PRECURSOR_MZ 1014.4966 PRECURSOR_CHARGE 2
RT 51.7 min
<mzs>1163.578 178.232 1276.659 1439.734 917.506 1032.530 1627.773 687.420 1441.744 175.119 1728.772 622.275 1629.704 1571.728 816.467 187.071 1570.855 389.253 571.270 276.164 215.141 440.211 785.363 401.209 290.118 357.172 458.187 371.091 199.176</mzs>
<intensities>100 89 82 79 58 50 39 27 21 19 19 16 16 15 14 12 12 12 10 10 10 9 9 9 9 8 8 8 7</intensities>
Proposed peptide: GEITGMYLMDTEGQIITR, firm, 99%
PTMs: none
Formula: C86H142N22O30S2
Calculated mass: 2026.9704 Da
Precursor mass error: +4.1 ppm
Bonds covered: 12 of 17
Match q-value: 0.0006
Observed mass: 2026.979 Da
Peak labels: y1 175.119, b2 187.071, int IT 215.141, y2 276.164, int TGM 290.118, y3 389.253, b4 401.209, b5-H2O 440.211, y6 687.420, y7 816.467, y8 917.506, y9 1032.530, y10 1163.578, y11 1276.659, y12 1439.734, y14 1627.773

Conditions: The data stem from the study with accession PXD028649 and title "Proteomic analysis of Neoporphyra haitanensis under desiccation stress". Species of origin: Pyropia haitanensis. The study asks how the intertidal red alga Neoporphyra haitanensis responds at the protein level to desiccation and rehydration cycling. Thalli were air-dried to set relative water contents and then rehydrated. These runs compare fully hydrated thalli with thalli dried to 5% relative water content, using label-free proteomics. Digestion protease: trypsin. Acquisition: HCD on Orbitrap Fusion Lumos.